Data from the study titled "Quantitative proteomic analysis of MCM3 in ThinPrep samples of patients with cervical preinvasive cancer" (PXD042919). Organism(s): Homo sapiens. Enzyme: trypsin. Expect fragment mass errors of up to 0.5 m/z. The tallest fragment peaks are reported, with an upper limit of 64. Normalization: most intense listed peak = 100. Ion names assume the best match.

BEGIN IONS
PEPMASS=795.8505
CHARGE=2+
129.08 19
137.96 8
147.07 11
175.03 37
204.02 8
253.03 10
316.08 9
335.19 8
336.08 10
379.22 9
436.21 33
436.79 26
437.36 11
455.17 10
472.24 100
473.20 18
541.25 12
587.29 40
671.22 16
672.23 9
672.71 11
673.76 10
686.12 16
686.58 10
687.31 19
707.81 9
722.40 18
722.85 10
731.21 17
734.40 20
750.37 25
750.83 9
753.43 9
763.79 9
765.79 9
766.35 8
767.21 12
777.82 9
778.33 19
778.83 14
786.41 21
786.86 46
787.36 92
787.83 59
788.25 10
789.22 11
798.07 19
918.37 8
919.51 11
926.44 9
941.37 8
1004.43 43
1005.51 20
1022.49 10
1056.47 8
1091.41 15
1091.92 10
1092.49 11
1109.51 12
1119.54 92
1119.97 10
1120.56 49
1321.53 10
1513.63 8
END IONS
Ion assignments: 175.03: y1, 335.19: y2, 472.24: y3, 587.29: y4, 789.22: y6, 1109.51: y8, 1321.53: y10, 1004.43: b8, 1119.54: b9, 455.17: y3-NH3, 1091.41: y8-H2O, 786.86: parent-H2O^2, 787.83: parent-NH3^2, 473.20: y3 M+1, 1005.51: b8 M+1
Leading candidate: IRVLC(cam)C(cam)SDDHC(cam)R, 0.99
PTMs: carbamidomethylation on C5, carbamidomethylation on C6 and carbamidomethylation on C11; Formula: C61H103N23O21S3; Intensity explained: 41%; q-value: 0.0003; Measured neutral mass: 1589.686 Da